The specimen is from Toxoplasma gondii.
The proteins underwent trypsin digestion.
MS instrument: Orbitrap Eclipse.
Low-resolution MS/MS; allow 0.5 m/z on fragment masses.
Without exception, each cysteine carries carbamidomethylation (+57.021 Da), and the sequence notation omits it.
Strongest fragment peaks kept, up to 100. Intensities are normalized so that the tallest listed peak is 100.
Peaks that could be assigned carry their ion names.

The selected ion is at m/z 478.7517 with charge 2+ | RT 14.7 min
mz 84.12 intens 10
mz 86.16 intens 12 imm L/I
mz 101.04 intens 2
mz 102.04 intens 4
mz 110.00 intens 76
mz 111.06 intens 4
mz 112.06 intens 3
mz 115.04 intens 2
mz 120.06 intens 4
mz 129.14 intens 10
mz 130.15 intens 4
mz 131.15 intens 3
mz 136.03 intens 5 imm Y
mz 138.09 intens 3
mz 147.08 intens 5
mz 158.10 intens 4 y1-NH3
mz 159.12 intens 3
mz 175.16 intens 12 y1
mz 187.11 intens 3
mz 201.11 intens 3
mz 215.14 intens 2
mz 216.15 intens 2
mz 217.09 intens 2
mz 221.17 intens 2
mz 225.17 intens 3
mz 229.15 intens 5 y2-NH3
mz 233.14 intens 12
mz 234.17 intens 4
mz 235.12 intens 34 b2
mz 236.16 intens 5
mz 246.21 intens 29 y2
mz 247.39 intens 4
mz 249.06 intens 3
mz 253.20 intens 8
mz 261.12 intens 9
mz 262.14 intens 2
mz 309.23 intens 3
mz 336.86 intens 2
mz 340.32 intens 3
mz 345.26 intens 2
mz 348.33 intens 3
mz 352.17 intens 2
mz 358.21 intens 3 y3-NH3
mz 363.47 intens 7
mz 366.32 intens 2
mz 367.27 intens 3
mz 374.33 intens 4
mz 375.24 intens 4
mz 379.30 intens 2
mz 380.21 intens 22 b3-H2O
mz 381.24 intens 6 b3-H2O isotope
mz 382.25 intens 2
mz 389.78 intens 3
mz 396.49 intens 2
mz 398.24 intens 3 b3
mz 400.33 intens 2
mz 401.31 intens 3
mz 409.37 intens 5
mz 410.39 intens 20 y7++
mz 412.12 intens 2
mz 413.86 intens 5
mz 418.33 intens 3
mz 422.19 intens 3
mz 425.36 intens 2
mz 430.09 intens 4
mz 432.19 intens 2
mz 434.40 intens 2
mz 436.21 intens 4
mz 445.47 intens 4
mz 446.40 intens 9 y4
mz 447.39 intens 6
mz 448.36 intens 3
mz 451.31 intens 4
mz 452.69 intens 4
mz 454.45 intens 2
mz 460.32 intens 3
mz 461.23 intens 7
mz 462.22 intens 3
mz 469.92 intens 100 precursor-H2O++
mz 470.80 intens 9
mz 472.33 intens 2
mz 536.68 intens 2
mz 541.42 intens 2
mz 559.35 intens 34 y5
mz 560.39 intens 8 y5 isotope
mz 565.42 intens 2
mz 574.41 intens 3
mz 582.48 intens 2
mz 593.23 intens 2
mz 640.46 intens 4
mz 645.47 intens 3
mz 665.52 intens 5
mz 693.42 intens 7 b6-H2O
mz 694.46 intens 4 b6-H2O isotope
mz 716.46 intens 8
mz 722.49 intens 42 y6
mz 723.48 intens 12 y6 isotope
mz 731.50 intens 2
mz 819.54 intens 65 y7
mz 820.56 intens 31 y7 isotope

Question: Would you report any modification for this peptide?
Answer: Nope.

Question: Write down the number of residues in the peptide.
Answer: 8 residues in total.

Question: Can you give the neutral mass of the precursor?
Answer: First m/z − 1.00728, then × 2: 955.489 Da.

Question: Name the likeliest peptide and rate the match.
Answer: HPYLAEAR
How sure: 0.99

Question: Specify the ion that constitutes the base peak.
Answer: m/z 469.92 is precursor-H2O++: the whole peptide after loss of water.